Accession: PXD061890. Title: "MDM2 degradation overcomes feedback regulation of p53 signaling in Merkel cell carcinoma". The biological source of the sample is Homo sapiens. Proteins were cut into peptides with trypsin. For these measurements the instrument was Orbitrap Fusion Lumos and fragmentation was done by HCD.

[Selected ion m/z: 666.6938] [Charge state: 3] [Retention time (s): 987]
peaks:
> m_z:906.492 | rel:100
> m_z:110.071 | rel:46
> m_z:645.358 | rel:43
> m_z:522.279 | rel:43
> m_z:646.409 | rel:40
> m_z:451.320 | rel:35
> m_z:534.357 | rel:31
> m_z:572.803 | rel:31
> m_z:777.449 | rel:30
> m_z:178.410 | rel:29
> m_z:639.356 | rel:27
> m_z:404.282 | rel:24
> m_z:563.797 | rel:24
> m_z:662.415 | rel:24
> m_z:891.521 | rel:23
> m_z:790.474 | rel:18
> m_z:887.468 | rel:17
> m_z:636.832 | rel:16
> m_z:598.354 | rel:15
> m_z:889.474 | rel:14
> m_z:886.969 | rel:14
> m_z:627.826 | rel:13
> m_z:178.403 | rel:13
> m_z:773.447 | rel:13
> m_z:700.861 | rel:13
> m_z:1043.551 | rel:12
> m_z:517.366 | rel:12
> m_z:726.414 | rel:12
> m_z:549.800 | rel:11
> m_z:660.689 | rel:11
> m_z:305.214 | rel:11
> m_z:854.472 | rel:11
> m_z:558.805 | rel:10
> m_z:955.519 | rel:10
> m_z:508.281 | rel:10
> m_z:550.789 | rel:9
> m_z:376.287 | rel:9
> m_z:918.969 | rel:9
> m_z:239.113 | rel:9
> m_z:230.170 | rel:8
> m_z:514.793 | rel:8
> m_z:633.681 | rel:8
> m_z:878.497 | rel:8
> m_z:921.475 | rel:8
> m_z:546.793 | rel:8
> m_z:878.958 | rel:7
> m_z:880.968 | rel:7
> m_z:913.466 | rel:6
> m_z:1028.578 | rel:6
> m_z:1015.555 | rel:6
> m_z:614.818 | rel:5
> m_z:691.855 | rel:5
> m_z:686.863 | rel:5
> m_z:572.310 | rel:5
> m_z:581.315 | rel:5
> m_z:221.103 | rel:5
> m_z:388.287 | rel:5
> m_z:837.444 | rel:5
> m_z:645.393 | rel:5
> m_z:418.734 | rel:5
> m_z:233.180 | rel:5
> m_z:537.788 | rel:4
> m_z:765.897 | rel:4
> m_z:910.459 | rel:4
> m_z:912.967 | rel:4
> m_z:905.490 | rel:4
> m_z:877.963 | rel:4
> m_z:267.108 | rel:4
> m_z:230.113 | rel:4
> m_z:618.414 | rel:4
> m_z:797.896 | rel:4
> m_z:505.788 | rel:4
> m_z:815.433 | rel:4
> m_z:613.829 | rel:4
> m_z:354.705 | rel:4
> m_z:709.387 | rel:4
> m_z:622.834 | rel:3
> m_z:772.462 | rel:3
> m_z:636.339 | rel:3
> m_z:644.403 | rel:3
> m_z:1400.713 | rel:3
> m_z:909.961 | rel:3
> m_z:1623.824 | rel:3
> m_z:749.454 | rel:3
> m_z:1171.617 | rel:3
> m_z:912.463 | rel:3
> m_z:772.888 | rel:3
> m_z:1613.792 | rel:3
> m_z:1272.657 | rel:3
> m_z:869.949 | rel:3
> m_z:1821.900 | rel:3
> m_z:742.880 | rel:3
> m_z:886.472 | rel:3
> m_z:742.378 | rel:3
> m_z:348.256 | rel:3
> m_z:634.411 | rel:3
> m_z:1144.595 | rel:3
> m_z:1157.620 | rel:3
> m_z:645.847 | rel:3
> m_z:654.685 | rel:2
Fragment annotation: {"451.320": "y1", "598.354": "y2", "726.414": "y3", "854.472": "y4", "955.519": "y5", "546.793": "y6 2+", "797.896": "y10 2+", "404.282": "b1", "517.366": "b2", "646.409": "b3", "777.449": "b4", "906.492": "b5", "1043.551": "b6", "522.279": "b6 2+", "1144.595": "b7", "572.803": "b7 2+", "1272.657": "b8", "636.832": "b8 2+", "1400.713": "b9", "700.861": "b9 2+", "534.357": "y2-CH4SO", "662.415": "y3-CH4SO", "709.387": "y3-NH3", "790.474": "y4-CH4SO", "837.444": "y4-NH3", "891.521": "y5-CH4SO", "1028.578": "y6-CH4SO", "514.793": "y6-CH4SO 2+", "537.788": "y6-H2O 2+", "1157.620": "y7-CH4SO", "765.897": "y10-CH4SO 2+", "563.797": "b7-H2O 2+", "627.826": "b8-H2O 2+", "691.855": "b9-H2O 2+", "376.287": "a1", "618.414": "a3", "749.454": "a4", "878.497": "a5", "1015.555": "a6", "645.358": "precursor-CH4SO 3+", "660.689": "precursor-H2O 3+", "221.103": "int(HT-H2O)", "230.113": "int(TQ)", "239.113": "int(HT)", "267.108": "int(EH)", "110.071": "immonium H", "305.214": "intact tag"}
Best match: (tmtpro)-VLEMEHTQQM(ox)K(tmtpro)
Confidence: confident, 99%
Modified residues: a TMTpro tag on the N-terminus, oxidation on M10 and a TMTpro tag on K11 | Molecular formula: C73[13C]14H146N18[15N]4O26S2 | Explained intensity: 68% | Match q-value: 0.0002 | Stretches of unproven order: none